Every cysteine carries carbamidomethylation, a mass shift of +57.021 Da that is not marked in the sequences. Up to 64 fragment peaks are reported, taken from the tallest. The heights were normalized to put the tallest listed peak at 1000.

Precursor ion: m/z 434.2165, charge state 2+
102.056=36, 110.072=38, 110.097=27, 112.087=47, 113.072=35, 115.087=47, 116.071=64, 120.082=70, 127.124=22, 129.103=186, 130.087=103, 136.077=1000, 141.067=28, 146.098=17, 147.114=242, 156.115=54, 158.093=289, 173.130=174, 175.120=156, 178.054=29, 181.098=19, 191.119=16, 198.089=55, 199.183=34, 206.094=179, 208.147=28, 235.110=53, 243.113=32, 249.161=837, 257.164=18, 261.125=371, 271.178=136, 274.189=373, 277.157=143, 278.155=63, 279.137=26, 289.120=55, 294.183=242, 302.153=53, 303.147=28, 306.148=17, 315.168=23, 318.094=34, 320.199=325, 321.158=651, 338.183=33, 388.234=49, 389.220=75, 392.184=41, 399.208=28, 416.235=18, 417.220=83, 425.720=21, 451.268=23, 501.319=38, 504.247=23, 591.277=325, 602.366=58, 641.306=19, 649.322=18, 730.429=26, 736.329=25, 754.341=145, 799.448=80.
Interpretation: LYSDDVR 0.99
Modified residues: none
Calculated mass: 866.4134 Da
Precursor mass error: +5.8 ppm
Share of listed intensity explained: 46%
Backbone bonds with an ion: 6 of 6
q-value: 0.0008
Protein: DNA/RNA non-specific endonuclease domain-containing protein (A0A8R1WHH6)
Location: 196-202
Organism: Bombyx mori
Precursor neutral mass: 866.418 Da
What each peak is: {"imm. Y": 136.077, "a2": 249.161, "y2": 274.189, "y5": 591.277, "y1-NH3": 158.093, "y1": 175.120, "y6": 754.341, "b2": 277.157, "y3": 389.220, "imm. R-NH3": 112.087, "internal SDD": 318.094, "y6-H2O": 736.329, "y4": 504.247, "y2-NH3": 257.164}

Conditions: The sample is from Bombyx mori. The sample: material: whole animal; time: egg, freshly laid (white); stage: egg. The digesting enzyme was trypsin. Fragmentation was carried out by HCD, with Orbitrap Exploris 480 as the instrument.